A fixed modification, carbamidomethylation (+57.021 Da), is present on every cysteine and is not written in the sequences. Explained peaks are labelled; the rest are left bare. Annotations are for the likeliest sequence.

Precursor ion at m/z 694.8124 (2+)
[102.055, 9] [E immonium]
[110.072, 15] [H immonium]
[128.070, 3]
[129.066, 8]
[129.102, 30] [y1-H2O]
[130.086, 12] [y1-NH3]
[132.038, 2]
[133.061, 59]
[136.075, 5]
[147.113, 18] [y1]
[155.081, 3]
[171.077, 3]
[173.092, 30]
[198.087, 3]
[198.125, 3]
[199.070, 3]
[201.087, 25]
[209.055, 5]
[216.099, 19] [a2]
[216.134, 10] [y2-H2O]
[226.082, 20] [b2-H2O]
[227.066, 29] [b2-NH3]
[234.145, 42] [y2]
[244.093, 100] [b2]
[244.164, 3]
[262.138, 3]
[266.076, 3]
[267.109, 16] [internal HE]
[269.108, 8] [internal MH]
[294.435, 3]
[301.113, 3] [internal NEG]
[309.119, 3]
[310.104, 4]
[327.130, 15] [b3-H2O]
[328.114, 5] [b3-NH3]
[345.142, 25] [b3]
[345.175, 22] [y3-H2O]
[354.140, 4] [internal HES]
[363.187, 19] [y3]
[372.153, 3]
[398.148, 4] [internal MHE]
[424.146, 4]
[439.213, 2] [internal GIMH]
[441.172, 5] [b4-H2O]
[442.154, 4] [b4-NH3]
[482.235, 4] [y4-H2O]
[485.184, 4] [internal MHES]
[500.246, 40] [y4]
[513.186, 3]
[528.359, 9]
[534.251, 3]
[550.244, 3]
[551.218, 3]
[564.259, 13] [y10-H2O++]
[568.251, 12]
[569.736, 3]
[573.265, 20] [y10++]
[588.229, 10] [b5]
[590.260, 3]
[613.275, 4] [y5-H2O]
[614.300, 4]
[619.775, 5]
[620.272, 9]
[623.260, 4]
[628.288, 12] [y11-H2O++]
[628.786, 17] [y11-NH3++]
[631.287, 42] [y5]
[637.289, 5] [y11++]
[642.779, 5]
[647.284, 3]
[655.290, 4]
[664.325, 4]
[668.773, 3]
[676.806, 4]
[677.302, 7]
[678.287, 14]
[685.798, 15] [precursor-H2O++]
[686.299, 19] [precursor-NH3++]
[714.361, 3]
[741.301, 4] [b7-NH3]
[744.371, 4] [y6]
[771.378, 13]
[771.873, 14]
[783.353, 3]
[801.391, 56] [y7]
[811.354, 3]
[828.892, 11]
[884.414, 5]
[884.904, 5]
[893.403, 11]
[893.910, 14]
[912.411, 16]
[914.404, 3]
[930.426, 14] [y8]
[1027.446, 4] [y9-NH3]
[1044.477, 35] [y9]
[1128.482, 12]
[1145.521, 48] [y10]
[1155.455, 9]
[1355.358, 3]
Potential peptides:
#1 DQTNEGIMHESK, confident
Formula: C55H89N17O23S
Calculated mass: 1387.6038 Da
Mass error: +4.6 ppm
Backbone bonds with an ion: 11 of 11
Neutral mass: 1387.610 Da
Order taken from the database: none

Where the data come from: This one is from Homo sapiens. Sample conditions: method: Q Exactive, LC-MS/MS. Method used for fragmentation: HCD.